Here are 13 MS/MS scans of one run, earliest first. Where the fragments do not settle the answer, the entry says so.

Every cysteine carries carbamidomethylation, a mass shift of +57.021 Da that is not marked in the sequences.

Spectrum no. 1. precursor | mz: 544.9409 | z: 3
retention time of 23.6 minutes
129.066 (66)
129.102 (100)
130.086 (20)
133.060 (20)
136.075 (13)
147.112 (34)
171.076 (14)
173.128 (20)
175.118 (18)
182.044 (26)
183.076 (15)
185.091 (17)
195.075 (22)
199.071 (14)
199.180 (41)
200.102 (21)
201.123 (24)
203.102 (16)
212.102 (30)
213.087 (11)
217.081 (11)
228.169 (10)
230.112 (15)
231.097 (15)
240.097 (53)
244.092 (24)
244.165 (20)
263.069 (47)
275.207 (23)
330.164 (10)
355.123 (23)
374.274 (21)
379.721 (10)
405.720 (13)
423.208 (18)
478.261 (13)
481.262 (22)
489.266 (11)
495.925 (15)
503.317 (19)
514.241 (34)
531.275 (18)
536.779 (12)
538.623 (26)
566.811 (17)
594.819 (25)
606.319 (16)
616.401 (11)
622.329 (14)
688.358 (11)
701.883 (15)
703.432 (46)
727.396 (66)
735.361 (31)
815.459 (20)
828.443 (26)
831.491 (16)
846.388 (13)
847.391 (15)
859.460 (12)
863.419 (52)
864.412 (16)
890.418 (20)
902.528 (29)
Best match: EQDQTEAQSLEVKK 99%
Precursor mass error: +0.4 ppm; Backbone bonds with an ion: 10 of 13; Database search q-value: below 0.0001; Order not shown by the fragments: E1-Q2, D3-Q4, T5-E6
Fragment assignments: 129.102 = y1-H2O, 130.086 = y1-NH3, 147.112 = y1, 230.112 = a2, 240.097 = b2-H2O, 275.207 = y2, 330.164 = internal SLE, 355.123 = b3-H2O, 374.274 = y3, 503.317 = y4, 566.811 = y10 2+, 616.401 = y5, 622.329 = y11-NH3 2+, 688.358 = y12 2+, 703.432 = y6, 831.491 = y7, 902.528 = y8
Likely co-fragmented peptide: LLQEQTTTR, 2+, precursor 545.30. Ions: 175.118 = y1, 478.261 = y4, 606.319 = y5, 735.361 = y6, 863.419 = y7

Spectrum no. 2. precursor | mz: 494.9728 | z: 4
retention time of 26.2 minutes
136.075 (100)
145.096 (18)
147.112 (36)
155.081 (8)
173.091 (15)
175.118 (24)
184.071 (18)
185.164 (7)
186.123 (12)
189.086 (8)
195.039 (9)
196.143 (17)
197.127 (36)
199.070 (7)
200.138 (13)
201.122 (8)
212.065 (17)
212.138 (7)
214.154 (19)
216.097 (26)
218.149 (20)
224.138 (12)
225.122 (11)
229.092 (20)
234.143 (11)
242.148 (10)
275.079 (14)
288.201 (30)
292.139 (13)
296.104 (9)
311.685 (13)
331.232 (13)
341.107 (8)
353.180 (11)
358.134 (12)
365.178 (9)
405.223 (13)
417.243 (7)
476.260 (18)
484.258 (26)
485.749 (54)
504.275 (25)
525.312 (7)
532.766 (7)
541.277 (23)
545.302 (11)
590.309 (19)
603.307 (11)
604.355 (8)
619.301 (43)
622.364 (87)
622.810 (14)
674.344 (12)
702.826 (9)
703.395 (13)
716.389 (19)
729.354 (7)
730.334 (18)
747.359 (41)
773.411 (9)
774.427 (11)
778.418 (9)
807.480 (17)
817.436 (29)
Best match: NNETNCYNCGKPGHLAK 99%
Precursor mass error: -0.4 ppm; Backbone bonds with an ion: 12 of 16; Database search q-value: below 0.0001; Order not shown by the fragments: T4-N5, G10-K11, G13-H14
Fragment assignments: 136.075 = Y immonium, 147.112 = y1, 200.138 = y2-H2O, 201.122 = y2-NH3, 212.065 = b2-NH3, 218.149 = y2, 229.092 = b2, 292.139 = internal PGH, 311.685 = y6 2+, 331.232 = y3, 341.107 = b3-NH3, 358.134 = b3, 405.223 = internal PGHL, 476.260 = internal PGHLA, 484.258 = y9 2+, 525.312 = y5, 532.766 = y10-NH3 2+, 541.277 = y10 2+, 622.364 = y6, 622.810 = y11 2+, 702.826 = y12 2+, 807.480 = y8

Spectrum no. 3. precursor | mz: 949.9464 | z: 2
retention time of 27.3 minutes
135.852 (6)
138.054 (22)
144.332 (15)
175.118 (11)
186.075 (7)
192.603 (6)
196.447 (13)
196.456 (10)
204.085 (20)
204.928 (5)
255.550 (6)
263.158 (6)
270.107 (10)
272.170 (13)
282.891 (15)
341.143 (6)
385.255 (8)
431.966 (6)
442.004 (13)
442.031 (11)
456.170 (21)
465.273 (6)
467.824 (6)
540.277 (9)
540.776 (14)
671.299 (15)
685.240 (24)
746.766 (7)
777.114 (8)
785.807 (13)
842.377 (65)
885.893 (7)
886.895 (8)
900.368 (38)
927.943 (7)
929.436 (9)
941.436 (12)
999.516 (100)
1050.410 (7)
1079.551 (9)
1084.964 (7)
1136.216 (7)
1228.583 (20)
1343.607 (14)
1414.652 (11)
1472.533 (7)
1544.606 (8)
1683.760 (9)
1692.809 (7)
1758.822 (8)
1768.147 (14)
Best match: KSPGDADGGDPGSSQGTLPR 90%
Precursor mass error: +0.9 ppm; Backbone bonds with an ion: 9 of 19; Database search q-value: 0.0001; Order not shown by the fragments: P3-D5, G8-D10, P11-T17
Fragment assignments: 175.118 = y1, 270.107 = internal PGD, 272.170 = y2, 341.143 = internal PGDA, 385.255 = y3, 456.170 = internal PGDAD, 671.299 = b7, 842.377 = y18 2+, 885.893 = y19 2+, 900.368 = b10, 941.436 = parent-NH3 2+, 999.516 = y10, 1228.583 = y13, 1343.607 = y14, 1414.652 = y15, 1683.760 = y18

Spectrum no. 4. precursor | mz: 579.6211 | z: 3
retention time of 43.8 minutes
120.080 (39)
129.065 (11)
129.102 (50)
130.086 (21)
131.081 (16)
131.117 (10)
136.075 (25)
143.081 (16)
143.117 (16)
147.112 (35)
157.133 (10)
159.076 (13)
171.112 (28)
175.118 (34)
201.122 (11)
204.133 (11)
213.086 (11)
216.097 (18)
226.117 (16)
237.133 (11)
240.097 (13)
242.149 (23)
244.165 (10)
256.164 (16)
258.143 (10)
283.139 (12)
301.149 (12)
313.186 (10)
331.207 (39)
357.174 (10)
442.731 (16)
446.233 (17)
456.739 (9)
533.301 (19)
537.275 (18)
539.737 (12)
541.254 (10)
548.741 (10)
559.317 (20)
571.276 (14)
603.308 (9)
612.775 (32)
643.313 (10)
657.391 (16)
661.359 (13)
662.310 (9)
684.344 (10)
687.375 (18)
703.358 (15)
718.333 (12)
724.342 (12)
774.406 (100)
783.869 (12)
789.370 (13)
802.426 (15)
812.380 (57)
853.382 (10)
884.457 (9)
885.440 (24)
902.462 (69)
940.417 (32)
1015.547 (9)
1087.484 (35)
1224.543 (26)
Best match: LGGSVVHFSESTSSSQK 99%
Precursor mass error: +2.2 ppm; Backbone bonds with an ion: 9 of 16; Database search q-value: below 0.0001; Order not shown by the fragments: G3-V5, S11-Q16
Fragment assignments: 120.080 = F immonium, 129.102 = y1-H2O, 130.086 = y1-NH3, 143.117 = a2, 147.112 = y1, 171.112 = b2, 258.143 = y2-NH3, 301.149 = internal GGSV, 442.731 = b9 2+, 612.775 = y11 2+, 662.310 = y12 2+, 724.342 = y7, 783.869 = y15 2+, 812.380 = y16 2+, 853.382 = y8, 884.457 = b9, 940.417 = y9, 1087.484 = y10, 1224.543 = y11

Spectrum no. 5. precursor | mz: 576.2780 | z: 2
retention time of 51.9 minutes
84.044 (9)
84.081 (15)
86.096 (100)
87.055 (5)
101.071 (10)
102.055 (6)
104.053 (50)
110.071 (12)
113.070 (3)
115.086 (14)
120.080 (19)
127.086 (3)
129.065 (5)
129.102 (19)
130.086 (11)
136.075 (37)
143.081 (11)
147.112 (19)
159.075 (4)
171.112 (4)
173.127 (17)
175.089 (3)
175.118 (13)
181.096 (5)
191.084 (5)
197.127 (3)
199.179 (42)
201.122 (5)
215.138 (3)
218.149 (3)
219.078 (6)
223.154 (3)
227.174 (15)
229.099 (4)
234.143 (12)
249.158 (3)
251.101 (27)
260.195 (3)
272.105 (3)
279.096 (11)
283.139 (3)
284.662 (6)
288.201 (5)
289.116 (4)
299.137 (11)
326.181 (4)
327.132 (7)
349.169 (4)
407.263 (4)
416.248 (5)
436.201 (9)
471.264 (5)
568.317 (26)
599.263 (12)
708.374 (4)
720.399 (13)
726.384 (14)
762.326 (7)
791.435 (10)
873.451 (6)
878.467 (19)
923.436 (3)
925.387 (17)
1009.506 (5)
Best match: DYFGTPPAQR 99%
Precursor mass error: +0.6 ppm; Backbone bonds with an ion: 5 of 9; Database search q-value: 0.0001; Order not shown by the fragments: D1-Y2, G4-T5, P7-Q9
Fragment assignments: 84.044 = Q-NH3 immonium, 101.071 = Q immonium, 120.080 = F immonium, 136.075 = Y immonium, 175.118 = y1, 251.101 = a2, 279.096 = b2, 284.662 = y5 2+, 326.181 = y6-H2O 2+, 471.264 = y4, 568.317 = y5, 708.374 = y7-H2O, 726.384 = y7, 873.451 = y8

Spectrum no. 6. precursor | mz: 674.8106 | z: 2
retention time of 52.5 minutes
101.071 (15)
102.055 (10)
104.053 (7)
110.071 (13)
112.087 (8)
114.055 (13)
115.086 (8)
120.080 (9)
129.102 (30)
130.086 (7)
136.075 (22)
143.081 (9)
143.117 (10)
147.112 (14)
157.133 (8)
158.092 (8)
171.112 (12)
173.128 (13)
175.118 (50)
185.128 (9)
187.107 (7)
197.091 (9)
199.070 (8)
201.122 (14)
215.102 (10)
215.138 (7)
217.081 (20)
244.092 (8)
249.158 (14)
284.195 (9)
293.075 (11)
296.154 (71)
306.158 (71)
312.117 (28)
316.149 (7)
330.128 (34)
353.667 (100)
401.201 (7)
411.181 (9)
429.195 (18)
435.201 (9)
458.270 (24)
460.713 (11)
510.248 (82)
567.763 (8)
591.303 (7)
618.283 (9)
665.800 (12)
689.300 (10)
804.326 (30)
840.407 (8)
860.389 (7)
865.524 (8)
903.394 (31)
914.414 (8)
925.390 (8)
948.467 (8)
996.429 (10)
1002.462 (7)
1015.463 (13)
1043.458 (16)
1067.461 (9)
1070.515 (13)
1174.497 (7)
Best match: (ac)-ATDVVDDREMR 99%
Precursor mass error: -1.7 ppm; Backbone bonds with an ion: 10 of 10; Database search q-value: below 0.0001; Order not shown by the fragments: none
Fragment assignments: 102.055 = E immonium, 104.053 = M immonium, 112.087 = R-NH3 immonium, 114.055 = b1, 158.092 = y1-NH3, 175.118 = y1, 187.107 = a2, 197.091 = b2-H2O, 199.070 = internal TD-H2O, 215.102 = b2, 217.081 = internal TD, 306.158 = y2, 312.117 = b3-H2O, 316.149 = internal TDV, 330.128 = b3, 353.667 = y5 2+, 401.201 = a4, 411.181 = y6 2+, 429.195 = b4, 435.201 = y3, 460.713 = y7 2+, 510.248 = y8 2+, 567.763 = y9 2+, 591.303 = y4, 618.283 = y10 2+, 665.800 = parent-H2O 2+, 689.300 = y5-NH3, 804.326 = y6-NH3, 903.394 = y7-NH3, 914.414 = b8, 1002.462 = y8-NH3, 1015.463 = a9, 1043.458 = b9, 1174.497 = b10

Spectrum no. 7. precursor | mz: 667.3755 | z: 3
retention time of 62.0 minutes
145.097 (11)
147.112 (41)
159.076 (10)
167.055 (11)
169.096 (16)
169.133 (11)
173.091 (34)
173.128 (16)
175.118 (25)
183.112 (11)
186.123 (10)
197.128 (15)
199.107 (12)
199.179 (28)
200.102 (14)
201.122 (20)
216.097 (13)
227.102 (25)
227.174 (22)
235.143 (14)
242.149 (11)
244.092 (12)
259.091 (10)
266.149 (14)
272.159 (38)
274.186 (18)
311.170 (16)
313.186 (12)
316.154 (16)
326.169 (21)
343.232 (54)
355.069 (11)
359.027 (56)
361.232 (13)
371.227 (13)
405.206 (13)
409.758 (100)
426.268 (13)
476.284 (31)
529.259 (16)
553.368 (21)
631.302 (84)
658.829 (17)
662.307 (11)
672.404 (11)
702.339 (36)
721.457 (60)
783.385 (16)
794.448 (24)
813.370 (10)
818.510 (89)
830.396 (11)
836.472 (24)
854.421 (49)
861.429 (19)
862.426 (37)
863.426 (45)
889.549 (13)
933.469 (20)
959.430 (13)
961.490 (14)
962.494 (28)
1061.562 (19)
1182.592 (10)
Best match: ISQPEVKEEAAPPAPIPVK 90%
Precursor mass error: +2.8 ppm; Backbone bonds with an ion: 8 of 18; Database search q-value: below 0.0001; Order not shown by the fragments: I1-S2, P4-A10, P13-A14, P15-I16, P17-V18
Fragment assignments: 147.112 = y1, 173.128 = a2, 183.112 = b2-H2O, 201.122 = b2, 266.149 = internal APP, 311.170 = b3-H2O, 326.169 = internal PEV, 343.232 = y3, 361.232 = y7 2+, 409.758 = y8 2+, 476.284 = internal PPAPI, 553.368 = y5, 721.457 = y7, 818.510 = y8, 836.472 = y16 2+, 889.549 = y9, 1182.592 = b11
Likely co-fragmented peptide: ILAQLTGTENEQAPENSGK, 3+, precursor 667.34. Ions: 227.174 = b2, 405.206 = y4, 426.268 = b4, 631.302 = y6, 702.339 = y7, 830.396 = y8

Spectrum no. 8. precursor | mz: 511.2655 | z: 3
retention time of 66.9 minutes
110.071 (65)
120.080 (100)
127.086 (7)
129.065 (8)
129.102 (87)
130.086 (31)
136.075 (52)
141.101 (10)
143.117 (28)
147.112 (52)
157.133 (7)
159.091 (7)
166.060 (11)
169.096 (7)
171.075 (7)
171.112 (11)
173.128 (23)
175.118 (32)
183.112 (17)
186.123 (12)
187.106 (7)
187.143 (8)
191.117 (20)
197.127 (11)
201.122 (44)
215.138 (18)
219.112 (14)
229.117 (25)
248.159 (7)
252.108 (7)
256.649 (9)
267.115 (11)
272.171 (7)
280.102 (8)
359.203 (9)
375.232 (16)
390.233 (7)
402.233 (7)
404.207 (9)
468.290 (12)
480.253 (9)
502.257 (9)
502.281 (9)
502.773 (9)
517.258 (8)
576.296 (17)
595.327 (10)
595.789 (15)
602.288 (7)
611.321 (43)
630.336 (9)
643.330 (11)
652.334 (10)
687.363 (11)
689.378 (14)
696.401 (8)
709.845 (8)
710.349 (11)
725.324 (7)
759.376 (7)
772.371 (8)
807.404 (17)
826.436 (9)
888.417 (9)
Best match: LDLSYNHLGESGVK 99%
Precursor mass error: +4.5 ppm; Backbone bonds with an ion: 8 of 13; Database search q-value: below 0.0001; Order not shown by the fragments: S4-N6, G9-E10, S11-V13
Fragment assignments: 110.071 = H immonium, 129.102 = y1-H2O, 130.086 = y1-NH3, 136.075 = Y immonium, 147.112 = y1, 187.106 = y4-NH3 2+, 201.122 = a2, 229.117 = b2, 390.233 = y4, 576.296 = y6, 595.789 = y11 2+, 643.330 = y12-H2O 2+, 652.334 = y12 2+, 689.378 = y7, 709.845 = y13 2+, 710.349 = y13 2+ isotope, 826.436 = y8

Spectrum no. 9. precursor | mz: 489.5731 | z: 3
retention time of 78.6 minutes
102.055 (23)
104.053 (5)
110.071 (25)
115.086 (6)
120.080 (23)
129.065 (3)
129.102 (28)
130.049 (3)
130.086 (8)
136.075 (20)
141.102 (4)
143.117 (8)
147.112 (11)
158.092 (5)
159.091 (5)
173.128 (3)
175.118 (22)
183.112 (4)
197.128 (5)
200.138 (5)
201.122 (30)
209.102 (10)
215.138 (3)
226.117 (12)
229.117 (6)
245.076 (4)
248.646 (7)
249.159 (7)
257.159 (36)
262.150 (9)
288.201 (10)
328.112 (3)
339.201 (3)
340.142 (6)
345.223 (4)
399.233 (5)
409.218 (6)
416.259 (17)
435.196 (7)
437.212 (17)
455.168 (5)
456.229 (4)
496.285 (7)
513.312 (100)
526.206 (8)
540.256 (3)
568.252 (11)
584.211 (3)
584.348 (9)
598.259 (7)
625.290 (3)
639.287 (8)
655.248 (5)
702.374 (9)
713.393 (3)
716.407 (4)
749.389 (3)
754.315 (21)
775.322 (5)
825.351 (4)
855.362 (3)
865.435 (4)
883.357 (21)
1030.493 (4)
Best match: DLAHMADEAPQLR 99%
Precursor mass error: -0.6 ppm; Backbone bonds with an ion: 10 of 12; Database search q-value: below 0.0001; Order not shown by the fragments: D1-L2, A3-H4
Fragment assignments: 102.055 = E immonium, 104.053 = M immonium, 110.071 = H immonium, 158.092 = y1-NH3, 175.118 = y1, 201.122 = a2, 209.102 = internal AH, 226.117 = internal PQ, 229.117 = b2, 245.076 = internal DE, 248.646 = y4-NH3 2+, 257.159 = y4 2+, 288.201 = y2, 339.201 = internal PQL, 340.142 = internal AHM, 399.233 = y3-NH3, 409.218 = a4, 416.259 = y3, 437.212 = b4, 455.168 = internal HMAD, 496.285 = y4-NH3, 513.312 = y4, 540.256 = a5, 568.252 = b5, 584.348 = y5, 639.287 = b6, 713.393 = y6, 754.315 = b7, 855.362 = a8, 883.357 = b8, 1030.493 = y9

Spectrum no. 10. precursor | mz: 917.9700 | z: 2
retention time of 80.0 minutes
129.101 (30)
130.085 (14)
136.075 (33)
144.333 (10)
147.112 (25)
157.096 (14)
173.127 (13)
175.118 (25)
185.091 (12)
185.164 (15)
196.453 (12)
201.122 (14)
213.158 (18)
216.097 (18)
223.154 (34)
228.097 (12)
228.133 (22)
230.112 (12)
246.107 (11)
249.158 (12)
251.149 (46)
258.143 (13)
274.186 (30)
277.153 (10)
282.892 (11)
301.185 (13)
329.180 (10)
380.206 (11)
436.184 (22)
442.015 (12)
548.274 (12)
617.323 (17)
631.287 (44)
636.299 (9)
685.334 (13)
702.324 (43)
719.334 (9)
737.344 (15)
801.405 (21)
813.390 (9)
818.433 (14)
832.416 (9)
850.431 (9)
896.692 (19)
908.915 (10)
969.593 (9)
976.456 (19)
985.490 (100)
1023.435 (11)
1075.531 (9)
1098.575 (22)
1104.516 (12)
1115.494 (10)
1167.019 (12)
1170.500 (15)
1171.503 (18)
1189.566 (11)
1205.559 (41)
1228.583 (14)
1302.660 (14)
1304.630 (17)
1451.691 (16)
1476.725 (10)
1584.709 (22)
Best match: GVVQFVTQYQHSSAQR 90%
Precursor mass error: +7.2 ppm; Backbone bonds with an ion: 10 of 15; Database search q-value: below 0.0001; Order not shown by the fragments: G1-V2, V3-Q4, S12-Q15
Fragment assignments: 129.101 = a2, 136.075 = Y immonium, 157.096 = b2, 175.118 = y1, 228.097 = internal SSA-H2O, 246.107 = internal SSA, 329.180 = internal VTQ, 548.274 = y5, 685.334 = y6, 813.390 = y7, 976.456 = y8, 1104.516 = y9, 1205.559 = y10, 1304.630 = y11, 1451.691 = y12

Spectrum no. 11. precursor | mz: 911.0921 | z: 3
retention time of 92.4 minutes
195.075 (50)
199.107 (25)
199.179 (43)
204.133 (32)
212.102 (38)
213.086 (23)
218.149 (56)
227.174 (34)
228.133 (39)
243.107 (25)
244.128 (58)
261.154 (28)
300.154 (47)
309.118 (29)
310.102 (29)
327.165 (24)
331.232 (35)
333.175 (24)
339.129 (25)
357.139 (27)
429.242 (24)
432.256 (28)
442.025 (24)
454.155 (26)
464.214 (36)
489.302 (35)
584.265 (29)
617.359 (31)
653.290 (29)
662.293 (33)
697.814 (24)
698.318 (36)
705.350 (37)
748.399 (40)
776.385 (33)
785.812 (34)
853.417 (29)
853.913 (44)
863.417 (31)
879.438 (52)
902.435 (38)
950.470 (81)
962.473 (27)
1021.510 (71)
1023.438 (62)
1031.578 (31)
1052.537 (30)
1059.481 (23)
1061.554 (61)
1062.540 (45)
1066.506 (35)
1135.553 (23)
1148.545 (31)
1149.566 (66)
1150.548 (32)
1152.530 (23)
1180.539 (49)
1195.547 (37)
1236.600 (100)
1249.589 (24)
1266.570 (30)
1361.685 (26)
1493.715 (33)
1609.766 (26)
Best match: SGVQGGGANLIHAGNPSGSQTM(ox)MVMEGK 35%; alternatively SGVQGGGANLIHAGNPSGSQTMM(ox)VMEGK 25%; alternatively something else 40%
Fragment assignments (first sequence): 204.133 = y2, 244.128 = b3, 333.175 = y3, 464.214 = y4, 1059.481 = y20 2+, 1148.545 = y24-CH4SO 2+, 1180.539 = y24 2+

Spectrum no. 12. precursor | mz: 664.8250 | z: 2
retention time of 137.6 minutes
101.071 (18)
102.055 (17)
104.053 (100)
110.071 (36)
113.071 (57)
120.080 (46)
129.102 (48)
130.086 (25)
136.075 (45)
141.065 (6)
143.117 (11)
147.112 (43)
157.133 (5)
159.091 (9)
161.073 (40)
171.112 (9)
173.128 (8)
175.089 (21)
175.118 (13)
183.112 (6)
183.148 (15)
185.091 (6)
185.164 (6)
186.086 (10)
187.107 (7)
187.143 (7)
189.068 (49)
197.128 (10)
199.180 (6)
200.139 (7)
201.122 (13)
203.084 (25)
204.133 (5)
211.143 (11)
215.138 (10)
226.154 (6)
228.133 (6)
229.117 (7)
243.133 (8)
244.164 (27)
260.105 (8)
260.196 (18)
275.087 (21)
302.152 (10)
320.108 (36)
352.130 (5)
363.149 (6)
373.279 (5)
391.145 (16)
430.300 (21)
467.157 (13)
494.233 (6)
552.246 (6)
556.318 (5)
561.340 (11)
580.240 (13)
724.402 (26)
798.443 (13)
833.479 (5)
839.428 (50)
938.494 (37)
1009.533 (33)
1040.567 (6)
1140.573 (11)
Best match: GMMAVDYMGLLK 99%
Precursor mass error: +1.2 ppm; Backbone bonds with an ion: 10 of 11; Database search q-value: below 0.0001; Order not shown by the fragments: G1-M2
Fragment assignments: 104.053 = M immonium, 129.102 = y1-H2O, 130.086 = y1-NH3, 136.075 = Y immonium, 143.117 = internal AV-CO, 147.112 = y1, 161.073 = a2, 171.112 = internal AV, 175.089 = internal MA-CO, 189.068 = b2, 203.084 = internal MA, 260.196 = y2, 302.152 = internal MAV, 320.108 = b3, 352.130 = internal YMG, 363.149 = a4, 373.279 = y3, 391.145 = b4, 430.300 = y4, 467.157 = internal DYMG, 561.340 = y5, 724.402 = y6, 839.428 = y7, 938.494 = y8, 1009.533 = y9, 1140.573 = y10

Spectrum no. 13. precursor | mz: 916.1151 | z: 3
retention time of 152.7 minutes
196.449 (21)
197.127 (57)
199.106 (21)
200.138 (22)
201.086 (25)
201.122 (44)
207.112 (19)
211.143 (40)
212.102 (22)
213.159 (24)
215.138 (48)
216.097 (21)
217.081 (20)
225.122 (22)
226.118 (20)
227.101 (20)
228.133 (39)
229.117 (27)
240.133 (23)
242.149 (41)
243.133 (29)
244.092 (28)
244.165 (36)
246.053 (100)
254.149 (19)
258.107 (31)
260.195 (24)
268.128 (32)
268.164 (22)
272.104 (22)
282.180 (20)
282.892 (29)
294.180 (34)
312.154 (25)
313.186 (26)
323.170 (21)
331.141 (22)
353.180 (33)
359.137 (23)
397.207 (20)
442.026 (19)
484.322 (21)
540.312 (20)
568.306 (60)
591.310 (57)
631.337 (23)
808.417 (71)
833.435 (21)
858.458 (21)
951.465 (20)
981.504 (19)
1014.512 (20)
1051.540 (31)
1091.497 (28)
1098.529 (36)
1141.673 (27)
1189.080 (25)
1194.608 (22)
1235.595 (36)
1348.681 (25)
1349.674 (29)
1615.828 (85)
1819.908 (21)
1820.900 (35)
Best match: ELQDGDAGMTLPGILHFIQYEWGR 90%
Precursor mass error: +0.5 ppm; Backbone bonds with an ion: 6 of 23; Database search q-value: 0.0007; Order not shown by the fragments: E1-L2, Q3-L11, P12-I14, I18-R24
Fragment assignments: 215.138 = a2, 225.122 = b2-H2O, 243.133 = b2, 244.092 = internal GDA, 268.164 = internal LPG, 353.180 = b3-H2O, 808.417 = y13 2+, 951.465 = y7, 1098.529 = y8, 1235.595 = y9, 1348.681 = y10, 1349.674 = y10 isotope, 1615.828 = y13

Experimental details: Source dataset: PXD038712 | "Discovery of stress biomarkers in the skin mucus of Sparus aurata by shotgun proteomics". This sample is of Sparus aurata origin. The sample: material: skin mucus; treatment: hypoxia. Proteins were subjected to digestion with trypsin. Acquisition instrument: Q Exactive.